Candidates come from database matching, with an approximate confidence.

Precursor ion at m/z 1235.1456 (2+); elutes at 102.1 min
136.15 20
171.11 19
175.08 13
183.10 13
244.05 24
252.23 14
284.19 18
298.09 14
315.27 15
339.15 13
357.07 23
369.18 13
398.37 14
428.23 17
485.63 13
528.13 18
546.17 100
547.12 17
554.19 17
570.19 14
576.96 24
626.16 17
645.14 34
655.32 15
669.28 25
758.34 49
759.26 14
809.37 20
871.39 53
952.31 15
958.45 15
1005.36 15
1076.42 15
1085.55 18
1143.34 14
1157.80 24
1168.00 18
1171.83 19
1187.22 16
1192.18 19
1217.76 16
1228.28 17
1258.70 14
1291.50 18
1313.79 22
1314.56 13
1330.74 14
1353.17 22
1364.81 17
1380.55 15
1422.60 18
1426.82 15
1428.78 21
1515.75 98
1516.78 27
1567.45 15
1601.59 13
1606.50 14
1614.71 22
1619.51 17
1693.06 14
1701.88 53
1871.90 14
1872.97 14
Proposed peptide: VALQDAGLSVSDIDDVILVGGQT[+27.9949]R
Confidence in the match: 0.85
Chemical formula: C105H177N29O39 | Calculated mass: 2468.2758 Da | Cleavages seen: 15 of 23 | Measured neutral mass: 2468.277 Da
Fragment annotation: y5 = 546.17 | y14 = 1515.75 | y16 = 1701.88 | y8 = 871.39 | y7 = 758.34 | y6 = 645.14 | y14 iso1 = 1516.78 | y15 = 1614.71 | y12 = 1313.79 | y13 = 1428.78 | b2 = 171.11 | y5-18 = 528.13 | y10 = 1085.55 | b3 = 284.19 | y5 iso1 = 547.12 | b7 = 655.32 | y18 iso1 = 1872.97 | a6 = 570.19 | y18 = 1871.90 | y7 iso1 = 759.26 | y1 = 175.08

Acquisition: Digestion enzyme: trypsin. Instrument and fragmentation method: Orbitrap Fusion, HCD. Low-resolution MS/MS; allow 0.5 m/z on fragment masses.